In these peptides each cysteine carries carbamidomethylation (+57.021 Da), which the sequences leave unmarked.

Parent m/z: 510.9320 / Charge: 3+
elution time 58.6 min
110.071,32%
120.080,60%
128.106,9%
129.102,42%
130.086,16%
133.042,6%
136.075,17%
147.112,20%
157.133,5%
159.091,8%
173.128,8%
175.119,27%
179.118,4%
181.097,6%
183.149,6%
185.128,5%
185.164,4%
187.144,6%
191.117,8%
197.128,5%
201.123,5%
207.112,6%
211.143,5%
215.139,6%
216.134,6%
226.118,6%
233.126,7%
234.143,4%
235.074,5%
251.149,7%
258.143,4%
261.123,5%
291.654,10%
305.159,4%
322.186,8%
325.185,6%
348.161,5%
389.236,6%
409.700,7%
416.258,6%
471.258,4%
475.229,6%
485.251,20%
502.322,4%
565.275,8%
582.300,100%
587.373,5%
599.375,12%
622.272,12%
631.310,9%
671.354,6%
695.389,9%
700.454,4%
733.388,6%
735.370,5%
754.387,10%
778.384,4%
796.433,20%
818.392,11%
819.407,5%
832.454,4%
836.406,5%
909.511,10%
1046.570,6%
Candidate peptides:
* M[+15.9949]SLHHLTIPYFR (0.98)
Modifications: oxidation on M1
Molecular formula: C71H107N19O17S
Error: -4.7 ppm
From protein: Alpha-1-antichymotrypsin (SERPINA3, P01011)
Taxon: Homo sapiens
Order taken from the database: M1-S2
Peak assignments:
y1 +R: 175.12
y2 +F: 322.19
y3 +Y: 485.25
y4 +P: 582.30
y4^2+: 291.65
y5 +I: 695.39
y6 +T: 796.43
y7 +L: 909.51
y8 +H: 1046.57
b2 +M[+15.9949]S: 235.07
b3 +L: 348.16
b5 +HH: 622.27
b6 +L: 735.37
b7 +T: 836.41
y2-NH3: 305.16
y4-NH3: 565.28
b7-H2O: 818.39
b7-H2O^2+: 409.70
internal-SL-CO: 173.13
internal-IP-CO: 183.15
internal-LT-CO: 187.14
internal-LT-H2O: 197.13
internal-SL: 201.12
internal-IP: 211.14
internal-LT: 215.14
internal-PY-CO: 233.13
internal-LH: 251.15
internal-PY: 261.12
Imm-H: 110.07
Imm-F: 120.08
Imm-Y: 136.08

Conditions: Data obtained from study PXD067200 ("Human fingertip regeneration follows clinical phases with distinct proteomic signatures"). The sample under study is from Homo sapiens. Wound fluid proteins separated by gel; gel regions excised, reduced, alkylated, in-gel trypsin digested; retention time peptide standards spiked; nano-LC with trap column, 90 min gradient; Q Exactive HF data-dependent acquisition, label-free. The enzyme used for digestion was trypsin. Tandem mass spectra were obtained on Q Exactive HF.